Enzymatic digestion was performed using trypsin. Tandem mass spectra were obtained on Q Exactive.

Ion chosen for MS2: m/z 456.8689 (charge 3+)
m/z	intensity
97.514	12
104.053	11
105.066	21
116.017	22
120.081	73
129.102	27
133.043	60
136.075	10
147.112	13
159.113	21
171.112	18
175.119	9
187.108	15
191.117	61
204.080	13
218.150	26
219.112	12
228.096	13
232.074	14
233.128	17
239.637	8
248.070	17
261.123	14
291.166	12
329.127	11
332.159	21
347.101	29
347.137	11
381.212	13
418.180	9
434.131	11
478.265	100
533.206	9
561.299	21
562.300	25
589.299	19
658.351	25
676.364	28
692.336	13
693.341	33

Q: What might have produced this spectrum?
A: VSC[Carbamidomethyl]ADC[Carbamidomethyl]PTPYAK - 99%

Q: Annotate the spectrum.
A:
129.10 → y1-H2O
133.04 → imm C(cam)
136.08 → imm Y
147.11 → y1
159.11 → a2
187.11 → b2
218.15 → y2
239.64 → y4²⁺
329.13 → b3-H2O
332.16 → internal PYA
347.10 → internal C[Carbamidomethyl]AD
347.14 → b3
381.21 → y3
418.18 → b4
434.13 → internal SC[Carbamidomethyl]AD
478.27 → y4
533.21 → b5
561.30 → y5-H2O
658.35 → y6-H2O
676.36 → y6